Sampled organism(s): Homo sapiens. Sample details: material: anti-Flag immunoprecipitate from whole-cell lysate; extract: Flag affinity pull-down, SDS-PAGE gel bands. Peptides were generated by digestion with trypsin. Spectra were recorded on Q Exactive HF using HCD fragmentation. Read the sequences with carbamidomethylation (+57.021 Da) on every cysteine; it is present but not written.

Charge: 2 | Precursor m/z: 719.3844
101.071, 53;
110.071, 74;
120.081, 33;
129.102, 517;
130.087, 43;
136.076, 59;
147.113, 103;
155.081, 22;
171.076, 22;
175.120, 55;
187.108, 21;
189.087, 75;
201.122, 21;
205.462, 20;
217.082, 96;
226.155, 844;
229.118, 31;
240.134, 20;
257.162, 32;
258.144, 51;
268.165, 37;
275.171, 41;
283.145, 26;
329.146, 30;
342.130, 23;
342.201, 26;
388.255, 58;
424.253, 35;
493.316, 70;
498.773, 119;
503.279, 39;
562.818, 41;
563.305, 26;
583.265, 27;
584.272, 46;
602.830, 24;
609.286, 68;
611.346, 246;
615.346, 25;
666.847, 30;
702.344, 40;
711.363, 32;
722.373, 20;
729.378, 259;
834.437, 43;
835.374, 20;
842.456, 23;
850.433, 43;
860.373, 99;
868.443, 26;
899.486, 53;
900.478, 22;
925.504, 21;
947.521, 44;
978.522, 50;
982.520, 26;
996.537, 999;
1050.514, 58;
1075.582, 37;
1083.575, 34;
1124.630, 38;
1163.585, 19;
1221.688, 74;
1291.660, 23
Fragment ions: 147.113 is y1 +K | 275.171 is y2 +Q | 388.255 is y3 +L | 503.279 is y4 +D | 729.378 is y6 +PE | 842.456 is y7 +L | 899.486 is y8 +G | 996.537 is y9 +P | 498.773 is y9^2 | 1124.630 is y10 +K | 562.818 is y10^2 | 1221.688 is y11 +P | 611.346 is y11^2 | 217.082 is b2 +SE | 1050.514 is b10 | 1163.585 is b11 +L | 1291.660 is b12 +Q | 129.102 is y1-18 | 130.087 is y1-17 | 257.162 is y2-18 | 258.144 is y2-17 | 711.363 is y6-18 | 978.522 is y9-18 | 602.830 is y11-17^2 | 189.087 is a2 | 155.081 is int(PG) | 201.122 is int(DL-28) | 226.155 is int(PK) | 229.118 is int(DL) | 268.165 is int(PGL) | 342.130 is int(PED) | 493.316 is int(PKPGL) | 609.286 is int(PGLPED) | 101.071 is imm Q
Peptide call: SEPKPGLPEDLQK
Match probability: 0.99
Mods: none; Explained intensity: 80%; Bond coverage: 10 of 12; From protein: Protein CMSS1 (CMSS1, Q9BQ75); Taxon: Homo sapiens; Order not shown by the fragments: S1-E2, P8-E9